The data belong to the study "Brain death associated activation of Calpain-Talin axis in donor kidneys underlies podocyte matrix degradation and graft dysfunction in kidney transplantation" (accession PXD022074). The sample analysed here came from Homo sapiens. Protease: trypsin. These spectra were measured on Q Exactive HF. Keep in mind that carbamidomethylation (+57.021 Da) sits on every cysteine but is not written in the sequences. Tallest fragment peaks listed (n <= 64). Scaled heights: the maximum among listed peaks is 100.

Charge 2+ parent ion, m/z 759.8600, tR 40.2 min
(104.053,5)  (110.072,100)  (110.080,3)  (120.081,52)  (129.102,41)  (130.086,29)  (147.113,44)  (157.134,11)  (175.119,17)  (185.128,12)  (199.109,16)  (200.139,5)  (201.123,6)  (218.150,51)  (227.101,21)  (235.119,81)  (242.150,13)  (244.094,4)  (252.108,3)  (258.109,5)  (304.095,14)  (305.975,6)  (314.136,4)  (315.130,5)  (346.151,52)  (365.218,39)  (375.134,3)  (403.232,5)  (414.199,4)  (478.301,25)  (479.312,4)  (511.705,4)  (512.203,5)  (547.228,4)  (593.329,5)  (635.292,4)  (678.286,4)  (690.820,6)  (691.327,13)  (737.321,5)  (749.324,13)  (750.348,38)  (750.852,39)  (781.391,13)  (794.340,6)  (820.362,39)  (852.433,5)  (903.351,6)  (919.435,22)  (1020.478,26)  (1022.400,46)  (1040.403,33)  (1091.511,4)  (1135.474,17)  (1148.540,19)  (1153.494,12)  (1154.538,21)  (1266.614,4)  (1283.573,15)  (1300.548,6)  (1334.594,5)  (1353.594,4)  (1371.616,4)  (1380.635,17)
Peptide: LAGEGATVAACDLDR (90%)
Modified residues: only the fixed ones | Chemical formula: C61H103N19O24S | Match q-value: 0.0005 | Taxon: Homo sapiens
Marked peaks:
m/z 175.119: y1+
m/z 403.232: y3+
m/z 678.286: y5+
m/z 749.324: y6+
m/z 820.362: y7+
m/z 919.435: y8+
m/z 1020.478: y9+
m/z 1091.511: y10+
m/z 1148.540: y11+
m/z 1334.594: y13+
m/z 185.128: b2+
m/z 242.150: b3+
m/z 157.134: a2+
m/z 750.852: prec-H2O++
m/z 244.094: GEG internal
m/z 258.109: AGE internal
m/z 315.130: AGEG internal
Likely co-fragmented peptide: HPESNTAGMDIFAK (2+), giving y1+ 147.113, y2+ 218.150, b2+ 235.119, y3+ 365.218, y4+ 478.301, y5+ 593.329, b7+ 737.321, y7+ 781.391, b8+ 794.340, y8+ 852.433, b10+ 1040.403, b11+ 1153.494